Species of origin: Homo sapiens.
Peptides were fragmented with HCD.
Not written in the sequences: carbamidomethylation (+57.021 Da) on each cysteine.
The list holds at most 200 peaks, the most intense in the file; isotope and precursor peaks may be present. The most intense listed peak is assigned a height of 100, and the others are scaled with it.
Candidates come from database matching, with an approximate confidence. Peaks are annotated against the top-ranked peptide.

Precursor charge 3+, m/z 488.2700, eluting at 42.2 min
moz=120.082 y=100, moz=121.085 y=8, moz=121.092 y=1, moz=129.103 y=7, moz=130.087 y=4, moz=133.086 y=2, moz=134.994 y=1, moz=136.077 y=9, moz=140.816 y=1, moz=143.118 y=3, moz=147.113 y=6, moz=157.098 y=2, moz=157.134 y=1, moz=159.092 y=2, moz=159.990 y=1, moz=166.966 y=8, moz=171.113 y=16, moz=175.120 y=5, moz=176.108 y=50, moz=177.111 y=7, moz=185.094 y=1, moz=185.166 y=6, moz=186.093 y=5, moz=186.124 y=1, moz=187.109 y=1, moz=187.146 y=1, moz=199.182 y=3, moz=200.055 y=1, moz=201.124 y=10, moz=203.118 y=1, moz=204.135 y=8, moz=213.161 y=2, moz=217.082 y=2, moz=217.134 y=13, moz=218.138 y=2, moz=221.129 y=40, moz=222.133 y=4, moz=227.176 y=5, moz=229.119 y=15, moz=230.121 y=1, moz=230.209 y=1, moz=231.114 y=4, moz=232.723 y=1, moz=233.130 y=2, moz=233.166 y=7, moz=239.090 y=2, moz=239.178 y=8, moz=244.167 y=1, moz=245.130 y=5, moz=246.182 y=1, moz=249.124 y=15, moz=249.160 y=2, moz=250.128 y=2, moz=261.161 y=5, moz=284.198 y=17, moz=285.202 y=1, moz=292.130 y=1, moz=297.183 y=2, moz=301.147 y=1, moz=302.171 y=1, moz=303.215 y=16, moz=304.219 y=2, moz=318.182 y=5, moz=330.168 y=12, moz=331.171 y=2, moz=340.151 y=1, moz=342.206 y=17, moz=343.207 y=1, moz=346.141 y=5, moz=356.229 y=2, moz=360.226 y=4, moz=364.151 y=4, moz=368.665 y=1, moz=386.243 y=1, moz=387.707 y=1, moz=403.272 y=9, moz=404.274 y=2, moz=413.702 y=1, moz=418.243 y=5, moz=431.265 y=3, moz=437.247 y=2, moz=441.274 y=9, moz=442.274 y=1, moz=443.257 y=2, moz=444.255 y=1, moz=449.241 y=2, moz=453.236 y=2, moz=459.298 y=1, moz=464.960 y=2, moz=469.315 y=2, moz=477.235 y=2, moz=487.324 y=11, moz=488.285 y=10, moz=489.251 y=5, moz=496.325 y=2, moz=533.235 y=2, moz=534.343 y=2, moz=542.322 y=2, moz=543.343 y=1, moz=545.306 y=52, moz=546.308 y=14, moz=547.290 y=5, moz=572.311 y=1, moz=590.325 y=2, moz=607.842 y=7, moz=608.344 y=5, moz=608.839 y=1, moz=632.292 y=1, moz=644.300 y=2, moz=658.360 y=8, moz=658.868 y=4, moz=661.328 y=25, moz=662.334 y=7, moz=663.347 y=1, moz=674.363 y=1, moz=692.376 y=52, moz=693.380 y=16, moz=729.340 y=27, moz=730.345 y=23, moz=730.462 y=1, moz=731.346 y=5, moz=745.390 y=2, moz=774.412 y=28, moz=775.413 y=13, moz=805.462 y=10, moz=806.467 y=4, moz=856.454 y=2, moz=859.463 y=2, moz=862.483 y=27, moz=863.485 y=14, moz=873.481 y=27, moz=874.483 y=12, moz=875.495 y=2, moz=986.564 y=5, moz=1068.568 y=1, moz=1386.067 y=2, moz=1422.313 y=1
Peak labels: [(147.113, "y1"), (303.215, "y2"), (418.243, "y3"), (547.290, "y4"), (661.328, "y5"), (774.412, "y6"), (387.707, "y6²⁺"), (873.481, "y7"), (437.247, "y7²⁺"), (986.564, "y8"), (607.842, "y10²⁺"), (658.360, "y11²⁺"), (249.124, "b2"), (364.151, "b3"), (477.235, "b4"), (590.325, "b5"), (129.103, "y1-H2O"), (130.087, "y1-NH3"), (285.202, "y2-H2O"), (644.300, "y5-NH3"), (856.454, "y7-NH3"), (231.114, "b2-H2O"), (346.141, "b3-H2O"), (572.311, "b5-H2O"), (221.129, "a2"), (449.241, "a4"), (330.168, "TDL internal"), (342.206, "DLI internal"), (441.274, "DLIV internal"), (120.082, "immonium F"), (121.085, "immonium F M+1"), (222.133, "a2 M+1"), (250.128, "b2 M+1"), (304.219, "y2 M+1"), (331.171, "TDL internal M+1"), (343.207, "DLI internal M+1"), (442.274, "DLIV internal M+1"), (608.344, "y10²⁺ M+1"), (662.334, "y5 M+1"), (775.413, "y6 M+1"), (874.483, "y7 M+1")]
Potential peptides:
  FTDLIVINEDRK, 99%
Modifications: none; Molecular formula: C65H107N17O21; Precursor mass error: +3.7 ppm; Matched intensity: 42%; Bonds covered: 11 of 11; Protein: Ribosome production factor 1 (RPF1, Q9H9Y2); Protein's organism: Homo sapiens; Stretches of unproven order: none